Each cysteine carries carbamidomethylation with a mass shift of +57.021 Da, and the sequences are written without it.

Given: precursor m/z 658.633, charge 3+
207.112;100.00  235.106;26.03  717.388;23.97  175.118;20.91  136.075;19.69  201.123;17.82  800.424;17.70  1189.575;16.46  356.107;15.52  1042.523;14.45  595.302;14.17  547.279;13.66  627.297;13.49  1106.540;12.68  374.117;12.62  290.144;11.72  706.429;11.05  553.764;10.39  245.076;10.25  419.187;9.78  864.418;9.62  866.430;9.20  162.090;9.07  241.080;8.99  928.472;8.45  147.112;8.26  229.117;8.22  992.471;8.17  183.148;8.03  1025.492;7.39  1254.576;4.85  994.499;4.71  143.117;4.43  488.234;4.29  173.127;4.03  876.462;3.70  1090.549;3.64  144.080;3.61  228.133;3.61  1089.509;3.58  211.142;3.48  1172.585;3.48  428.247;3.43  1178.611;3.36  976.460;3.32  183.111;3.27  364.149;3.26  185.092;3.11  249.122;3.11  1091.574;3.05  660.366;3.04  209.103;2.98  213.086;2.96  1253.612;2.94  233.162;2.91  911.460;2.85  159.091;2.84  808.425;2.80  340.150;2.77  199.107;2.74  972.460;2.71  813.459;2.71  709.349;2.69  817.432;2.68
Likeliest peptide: SFEEDIFNQM[+15.9949]GIKEDR
Posterior probability: 99%
Formula: C84H128N22O31S
Intensity explained: 64%
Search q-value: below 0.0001
Precursor neutral mass: 1972.877 Da
Order not shown by the fragments: S1-F2, E4-I6
Ions assigned:
- 175.118: y1
- 201.123: DI-CO internal
- 207.112: a2
- 229.117: DI internal
- 235.106: b2
- 245.076: ED internal
- 290.144: y2
- 356.107: EED-H2O internal
- 364.149: b3
- 374.117: EED internal
- 419.187: y3
- 428.247: GIKE internal
- 488.234: y8-NH3++
- 547.279: y4
- 553.764: y9++
- 595.302: y10-CH4SO++
- 627.297: y10++
- 660.366: y5
- 717.388: y6
- 800.424: y7-CH4SO
- 864.418: y7
- 992.471: y8
- 1042.523: y9-CH4SO
- 1089.509: y9-NH3

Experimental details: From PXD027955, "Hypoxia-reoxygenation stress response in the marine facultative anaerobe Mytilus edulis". The sample was sourced from Mytilus edulis. Conditions of this sample: material: digestive gland mitochondria; extract: phosphoprotein enrichment; treatment: normoxic control. The protease used was trypsin. Measurements were performed with Q Exactive as the instrument.